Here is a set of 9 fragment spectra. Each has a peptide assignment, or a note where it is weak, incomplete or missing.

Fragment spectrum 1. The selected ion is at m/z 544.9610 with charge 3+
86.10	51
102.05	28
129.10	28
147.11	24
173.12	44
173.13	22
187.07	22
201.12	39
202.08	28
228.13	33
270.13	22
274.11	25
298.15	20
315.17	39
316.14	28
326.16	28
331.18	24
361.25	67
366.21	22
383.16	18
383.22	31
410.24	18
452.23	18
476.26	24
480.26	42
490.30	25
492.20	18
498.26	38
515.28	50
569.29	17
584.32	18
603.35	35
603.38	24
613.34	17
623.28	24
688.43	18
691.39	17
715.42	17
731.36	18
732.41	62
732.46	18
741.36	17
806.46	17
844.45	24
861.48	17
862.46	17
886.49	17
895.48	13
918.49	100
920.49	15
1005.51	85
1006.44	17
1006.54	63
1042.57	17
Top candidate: SILNSLSGEELETLK [99%]
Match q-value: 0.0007 | Precursor neutral mass: 1631.861 Da
Assignments: imm(L/I) at 86.10; y(1) at 147.11; b(2) at 201.12; LNS internal at 315.17; y(3) at 361.25; b(4)-H2O at 410.24; y(4) at 490.30; b(5)-NH3 at 498.26; b(5) at 515.28; y(5) at 603.38; y(6) at 732.41; y(8) at 918.49; y(9) at 1005.51

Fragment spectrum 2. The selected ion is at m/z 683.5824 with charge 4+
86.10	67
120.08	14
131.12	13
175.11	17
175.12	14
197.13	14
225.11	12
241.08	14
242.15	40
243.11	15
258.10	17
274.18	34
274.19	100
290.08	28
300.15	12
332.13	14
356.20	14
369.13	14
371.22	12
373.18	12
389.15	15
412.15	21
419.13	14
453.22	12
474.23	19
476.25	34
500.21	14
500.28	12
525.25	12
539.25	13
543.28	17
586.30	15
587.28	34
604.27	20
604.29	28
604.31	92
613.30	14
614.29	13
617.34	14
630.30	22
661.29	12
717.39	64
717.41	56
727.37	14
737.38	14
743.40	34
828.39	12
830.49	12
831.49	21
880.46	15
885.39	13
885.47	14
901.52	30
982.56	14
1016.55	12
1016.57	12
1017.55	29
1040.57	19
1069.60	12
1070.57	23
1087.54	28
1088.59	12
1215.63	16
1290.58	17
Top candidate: LQMEAGLC(+57.02)EEQLNQADALLQSDVR [90%]
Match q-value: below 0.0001 | Precursor neutral mass: 2730.300 Da
Assignments: imm(L/I) at 86.10; y(1) at 175.12; y(2) at 274.19; QLN internal at 356.20; C(+57.02)EE internal at 419.13; y(4) at 476.25; y(5)-H2O at 586.30; y(5) at 604.31; b(6) at 630.30; y(8) at 901.52; y(9) at 1016.55; y(10)-NH3 at 1070.57

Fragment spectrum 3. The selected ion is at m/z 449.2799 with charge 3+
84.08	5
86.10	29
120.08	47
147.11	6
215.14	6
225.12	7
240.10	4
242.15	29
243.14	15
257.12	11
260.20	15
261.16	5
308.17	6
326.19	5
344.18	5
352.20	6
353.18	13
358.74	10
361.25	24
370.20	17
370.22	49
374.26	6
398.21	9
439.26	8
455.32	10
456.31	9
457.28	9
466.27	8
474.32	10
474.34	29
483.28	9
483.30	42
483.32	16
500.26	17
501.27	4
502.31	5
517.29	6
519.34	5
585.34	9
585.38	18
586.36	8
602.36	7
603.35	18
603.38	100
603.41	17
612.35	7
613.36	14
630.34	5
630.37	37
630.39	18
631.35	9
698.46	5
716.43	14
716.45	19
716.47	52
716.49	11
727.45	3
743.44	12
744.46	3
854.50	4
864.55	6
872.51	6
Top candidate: LQQLFIELTLK [60%]; LQQIFIELTLK [40%]
Leucine and isoleucine cannot be told apart here.
Precursor neutral mass: 1344.818 Da
Assignments (best match): imm(L/I) at 86.10; imm(F) at 120.08; y(1) at 147.11; b(2)-NH3 at 225.12; b(2) at 242.15; QQ internal at 257.12; y(2) at 260.20; b(3)-H2O at 352.20; b(3)-NH3 at 353.18; y(6)++ at 358.74; y(3) at 361.25; b(3) at 370.22; y(4)-H2O at 456.31; b(4)-NH3 at 466.27; y(4) at 474.34; b(4) at 483.30; QQLF internal at 517.29; y(5)-NH3 at 586.36; y(5) at 603.38; b(5)-H2O at 612.35; b(5) at 630.37; y(6)-H2O at 698.46; y(6) at 716.45; b(6) at 743.44; b(7) at 872.51

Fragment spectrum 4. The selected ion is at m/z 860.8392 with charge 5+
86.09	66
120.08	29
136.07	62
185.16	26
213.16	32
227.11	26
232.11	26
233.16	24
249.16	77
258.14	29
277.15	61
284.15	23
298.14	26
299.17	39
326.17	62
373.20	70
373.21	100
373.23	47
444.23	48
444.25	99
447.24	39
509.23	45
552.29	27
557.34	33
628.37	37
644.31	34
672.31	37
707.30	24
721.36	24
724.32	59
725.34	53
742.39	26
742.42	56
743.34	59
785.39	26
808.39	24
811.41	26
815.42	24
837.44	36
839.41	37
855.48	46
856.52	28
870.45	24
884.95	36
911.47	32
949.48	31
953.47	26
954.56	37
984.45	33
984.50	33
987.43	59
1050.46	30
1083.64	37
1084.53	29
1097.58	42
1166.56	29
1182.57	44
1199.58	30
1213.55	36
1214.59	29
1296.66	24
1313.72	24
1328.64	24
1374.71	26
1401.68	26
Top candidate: YITSLNEDSTVHGFLVQLPLDSENSINTEEVINAIAPEK [90%]
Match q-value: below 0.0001 | Precursor neutral mass: 4299.160 Da
Assignments: imm(L/I) at 86.09; imm(F) at 120.08; a(2) at 249.16; y(2)-H2O at 258.14; b(2) at 277.15; APE internal at 298.14; INA internal at 299.17; PLD internal at 326.17; y(3) at 373.21; y(4) at 444.25; y(5) at 557.34; y(6) at 628.37; b(12)-NH3++ at 672.31; y(7) at 742.42; b(15)++ at 839.41; y(8) at 855.48; y(9) at 954.56; y(20)-H2O++ at 1084.53; y(12)-NH3 at 1296.66; y(12) at 1313.72; b(24)-NH3++ at 1328.64

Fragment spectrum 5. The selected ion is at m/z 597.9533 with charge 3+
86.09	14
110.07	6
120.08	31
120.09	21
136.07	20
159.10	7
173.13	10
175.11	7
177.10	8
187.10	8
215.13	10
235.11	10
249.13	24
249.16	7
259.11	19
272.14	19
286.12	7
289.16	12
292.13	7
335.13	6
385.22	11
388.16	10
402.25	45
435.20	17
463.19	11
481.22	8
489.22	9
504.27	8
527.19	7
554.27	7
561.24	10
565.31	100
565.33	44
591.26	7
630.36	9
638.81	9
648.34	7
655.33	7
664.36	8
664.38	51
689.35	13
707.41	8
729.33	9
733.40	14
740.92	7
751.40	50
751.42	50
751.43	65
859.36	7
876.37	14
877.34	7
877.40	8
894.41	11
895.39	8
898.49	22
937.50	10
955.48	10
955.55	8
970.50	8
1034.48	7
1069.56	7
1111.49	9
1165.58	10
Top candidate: EFGFQNNGFSVYINR [99%]
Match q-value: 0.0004 | Precursor neutral mass: 1790.838 Da
Assignments: imm(Y) at 136.07; a(2) at 249.13; b(2)-H2O at 259.11; y(2)-NH3 at 272.14; y(2) at 289.16; GFS internal at 292.13; y(3)-NH3 at 385.22; y(3) at 402.25; y(4) at 565.31; b(5)-H2O at 591.26; y(5) at 664.38; y(6)-H2O at 733.40; y(6) at 751.42; b(8)-H2O at 876.37; y(7) at 898.49; y(8)-H2O at 937.50; y(9) at 1069.56; y(10)-H2O at 1165.58

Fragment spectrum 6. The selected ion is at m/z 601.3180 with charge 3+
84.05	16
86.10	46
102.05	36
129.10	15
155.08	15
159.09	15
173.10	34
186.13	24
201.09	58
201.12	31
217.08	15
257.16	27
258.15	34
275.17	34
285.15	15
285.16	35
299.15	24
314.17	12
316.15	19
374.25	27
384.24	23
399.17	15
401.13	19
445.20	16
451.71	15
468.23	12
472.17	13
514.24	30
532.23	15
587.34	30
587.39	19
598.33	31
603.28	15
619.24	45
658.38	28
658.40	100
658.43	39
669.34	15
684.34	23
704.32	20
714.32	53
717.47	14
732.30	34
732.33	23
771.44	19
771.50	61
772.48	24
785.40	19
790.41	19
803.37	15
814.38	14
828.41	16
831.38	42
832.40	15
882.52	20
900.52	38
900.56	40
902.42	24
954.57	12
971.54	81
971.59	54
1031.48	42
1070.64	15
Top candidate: AESESDLVAEIANVVQK [90%]
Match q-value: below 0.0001 | Precursor neutral mass: 1800.932 Da
Assignments: imm(L/I) at 86.10; y(1)-H2O at 129.10; a(2) at 173.10; b(2) at 201.09; y(2)-NH3 at 258.15; y(2) at 275.17; AEI internal at 314.17; y(5) at 587.34; y(6) at 658.38; b(7) at 732.30; a(8) at 803.37; b(8) at 831.38; y(8)-H2O at 882.52; y(8) at 900.52; b(9) at 902.42; y(9) at 971.54; y(10) at 1070.64

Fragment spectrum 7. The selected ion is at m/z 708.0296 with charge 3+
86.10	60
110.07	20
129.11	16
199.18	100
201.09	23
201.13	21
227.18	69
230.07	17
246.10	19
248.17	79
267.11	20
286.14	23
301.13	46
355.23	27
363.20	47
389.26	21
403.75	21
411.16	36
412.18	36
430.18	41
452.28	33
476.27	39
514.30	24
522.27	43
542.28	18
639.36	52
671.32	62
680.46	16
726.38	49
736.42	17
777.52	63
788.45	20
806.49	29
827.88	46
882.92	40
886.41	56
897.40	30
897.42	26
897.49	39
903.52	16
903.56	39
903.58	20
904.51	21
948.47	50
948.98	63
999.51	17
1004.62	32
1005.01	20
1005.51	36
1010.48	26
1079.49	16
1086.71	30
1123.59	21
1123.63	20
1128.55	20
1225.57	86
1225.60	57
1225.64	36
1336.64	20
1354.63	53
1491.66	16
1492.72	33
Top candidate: LLIQYHEPELC(+57.02)SYLDTK [90%]
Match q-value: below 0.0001 | Precursor neutral mass: 2121.067 Da
Assignments: imm(L/I) at 86.10; imm(H) at 110.07; a(2) at 199.18; b(2) at 227.18; y(2) at 248.17; y(4) at 476.27; y(6) at 726.38; y(13)++ at 827.88; y(14)-H2O++ at 882.92; y(7) at 886.41; b(7) at 897.49; y(15)++ at 948.47; y(15)++ isotope at 948.98; y(8) at 999.51; y(16)++ at 1005.01; y(16)++ isotope at 1005.51; b(9) at 1123.59; y(9) at 1128.55; y(10) at 1225.57; y(11)-H2O at 1336.64; y(11) at 1354.63; y(12) at 1491.66

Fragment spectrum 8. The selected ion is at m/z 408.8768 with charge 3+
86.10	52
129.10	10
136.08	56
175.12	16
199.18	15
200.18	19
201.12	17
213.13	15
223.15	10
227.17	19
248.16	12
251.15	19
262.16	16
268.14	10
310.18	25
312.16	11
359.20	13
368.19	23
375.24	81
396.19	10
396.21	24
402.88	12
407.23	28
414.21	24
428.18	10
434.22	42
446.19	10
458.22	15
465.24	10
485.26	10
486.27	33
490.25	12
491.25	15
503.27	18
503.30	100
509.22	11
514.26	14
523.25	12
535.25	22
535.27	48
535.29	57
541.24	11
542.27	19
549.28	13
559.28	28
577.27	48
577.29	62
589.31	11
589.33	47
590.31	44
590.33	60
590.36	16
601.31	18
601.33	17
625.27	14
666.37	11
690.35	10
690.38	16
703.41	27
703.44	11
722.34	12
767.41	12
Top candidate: ISEQTYQLSR [99%]
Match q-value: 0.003 | Precursor neutral mass: 1223.609 Da
Assignments: imm(L/I) at 86.10; imm(Y) at 136.08; y(1) at 175.12; b(2) at 201.12; y(2) at 262.16; b(3)-H2O at 312.16; y(3) at 375.24; prec-H2O+++ at 402.88; SEQT internal at 446.19; b(4) at 458.22; y(4)-NH3 at 486.27; y(4) at 503.30; b(5) at 559.28; y(5) at 666.37; b(6) at 722.34; y(6) at 767.41

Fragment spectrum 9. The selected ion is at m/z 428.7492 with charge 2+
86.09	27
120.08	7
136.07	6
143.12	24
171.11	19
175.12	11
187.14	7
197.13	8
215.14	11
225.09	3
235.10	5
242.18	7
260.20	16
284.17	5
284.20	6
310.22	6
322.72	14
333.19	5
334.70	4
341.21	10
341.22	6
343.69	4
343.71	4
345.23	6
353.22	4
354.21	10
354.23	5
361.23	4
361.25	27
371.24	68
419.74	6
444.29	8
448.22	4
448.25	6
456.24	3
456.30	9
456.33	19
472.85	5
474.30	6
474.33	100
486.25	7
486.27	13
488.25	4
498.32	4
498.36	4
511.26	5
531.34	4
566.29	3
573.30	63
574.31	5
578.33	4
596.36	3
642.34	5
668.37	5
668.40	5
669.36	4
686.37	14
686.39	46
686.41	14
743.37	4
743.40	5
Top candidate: GLLSDPVR [99%]
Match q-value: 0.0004 | Precursor neutral mass: 855.484 Da
Assignments: a(2) at 143.12; y(1) at 175.12; b(3) at 284.20; y(6)++ at 343.69; b(4)-H2O at 353.22; y(3)-NH3 at 354.21; y(3) at 371.24; prec-H2O++ at 419.74; b(5) at 486.25; y(4) at 486.27; y(5) at 573.30; y(6)-H2O at 668.37; y(6)-NH3 at 669.36; y(6) at 686.39

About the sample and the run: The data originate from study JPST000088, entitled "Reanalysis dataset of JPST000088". The sample was sourced from Homo sapiens. Proteins were digested with trypsin. Measured on TripleTOF 5600.